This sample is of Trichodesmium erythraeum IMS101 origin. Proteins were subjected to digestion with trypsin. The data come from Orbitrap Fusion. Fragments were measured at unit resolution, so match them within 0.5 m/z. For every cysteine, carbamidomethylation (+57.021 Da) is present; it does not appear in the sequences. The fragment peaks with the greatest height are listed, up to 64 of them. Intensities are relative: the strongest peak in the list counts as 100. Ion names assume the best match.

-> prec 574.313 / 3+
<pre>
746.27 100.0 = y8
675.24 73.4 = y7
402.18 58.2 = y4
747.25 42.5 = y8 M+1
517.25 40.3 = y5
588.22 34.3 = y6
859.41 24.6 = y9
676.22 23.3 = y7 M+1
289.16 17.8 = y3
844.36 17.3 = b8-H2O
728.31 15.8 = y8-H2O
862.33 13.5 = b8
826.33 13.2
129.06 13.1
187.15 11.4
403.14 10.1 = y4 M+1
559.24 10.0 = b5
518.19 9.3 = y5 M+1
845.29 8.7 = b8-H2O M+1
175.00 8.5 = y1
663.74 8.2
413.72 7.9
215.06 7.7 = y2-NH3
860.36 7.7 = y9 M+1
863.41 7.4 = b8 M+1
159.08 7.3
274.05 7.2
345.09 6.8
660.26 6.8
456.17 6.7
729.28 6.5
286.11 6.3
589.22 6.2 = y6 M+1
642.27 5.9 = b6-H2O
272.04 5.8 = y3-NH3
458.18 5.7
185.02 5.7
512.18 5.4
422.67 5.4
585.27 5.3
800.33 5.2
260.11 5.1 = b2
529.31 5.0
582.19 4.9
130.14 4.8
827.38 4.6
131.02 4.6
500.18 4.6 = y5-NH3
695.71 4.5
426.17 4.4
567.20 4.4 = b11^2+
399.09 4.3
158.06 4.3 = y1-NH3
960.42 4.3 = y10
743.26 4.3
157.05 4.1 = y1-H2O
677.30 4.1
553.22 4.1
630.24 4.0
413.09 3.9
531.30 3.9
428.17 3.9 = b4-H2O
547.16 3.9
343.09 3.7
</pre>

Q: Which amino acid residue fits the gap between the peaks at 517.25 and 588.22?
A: gap=70.97; residue=alanine (A); residue mass=71.04

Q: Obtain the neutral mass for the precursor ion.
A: Result 1719.917 Da; calc: (m/z − 1.00728) × 3.

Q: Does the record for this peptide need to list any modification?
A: No, none.

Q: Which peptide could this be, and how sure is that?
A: MKSVLTTTIASADLGGR 0.99